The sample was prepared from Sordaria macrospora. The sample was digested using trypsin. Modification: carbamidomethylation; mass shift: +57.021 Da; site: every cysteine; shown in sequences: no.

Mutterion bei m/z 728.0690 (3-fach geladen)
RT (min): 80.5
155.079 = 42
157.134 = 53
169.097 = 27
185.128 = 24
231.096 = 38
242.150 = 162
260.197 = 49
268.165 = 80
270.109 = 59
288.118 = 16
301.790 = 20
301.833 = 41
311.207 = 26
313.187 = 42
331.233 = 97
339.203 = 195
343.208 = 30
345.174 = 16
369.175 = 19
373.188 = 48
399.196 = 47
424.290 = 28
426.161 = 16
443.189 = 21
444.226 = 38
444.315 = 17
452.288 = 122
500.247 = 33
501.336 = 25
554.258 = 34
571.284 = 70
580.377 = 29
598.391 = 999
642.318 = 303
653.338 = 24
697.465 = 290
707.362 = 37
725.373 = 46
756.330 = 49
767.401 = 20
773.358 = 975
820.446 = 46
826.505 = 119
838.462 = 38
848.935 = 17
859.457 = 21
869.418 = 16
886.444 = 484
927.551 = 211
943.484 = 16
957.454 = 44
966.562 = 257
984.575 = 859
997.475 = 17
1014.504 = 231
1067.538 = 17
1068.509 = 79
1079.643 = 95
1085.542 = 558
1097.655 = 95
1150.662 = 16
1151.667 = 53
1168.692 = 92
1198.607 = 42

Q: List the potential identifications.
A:
- KADNAAAMLQAIGTEVPGLAIK [0.99]

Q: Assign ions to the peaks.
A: 157.134 [AI-CO internal], 185.128 [AI internal], 231.096 [TE internal], 242.150 [LQ internal], 260.197 [y2], 268.165 [PGL internal], 270.109 [GTE-H2O internal], 288.118 [GTE internal], 313.187 [LQA internal], 331.233 [y3], 339.203 [PGLA internal], 373.188 [MLQ internal], 444.226 [AMLQ internal], 444.315 [y4], 452.288 [PGLAI internal], 500.247 [b5], 501.336 [y5], 554.258 [b6-NH3], 571.284 [b6], 598.391 [y6], 642.318 [b7], 697.465 [y7], 756.330 [b8-NH3], 773.358 [b8], 826.505 [y8], 869.418 [b9-NH3], 886.444 [b9], 927.551 [y9], 966.562 [y10-H2O], 984.575 [y10], 997.475 [b10-NH3], 1014.504 [b10], 1067.538 [b11-H2O], 1068.509 [b11-NH3], 1079.643 [y11-H2O], 1085.542 [b11], 1097.655 [y11], 1151.667 [y12-NH3], 1168.692 [y12], 1198.607 [b12]

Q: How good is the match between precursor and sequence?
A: Using the theoretical m/z of 728.0682, one obtains an error of +1.1 ppm.

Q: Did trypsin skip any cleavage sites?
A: Missed after K1; count 1.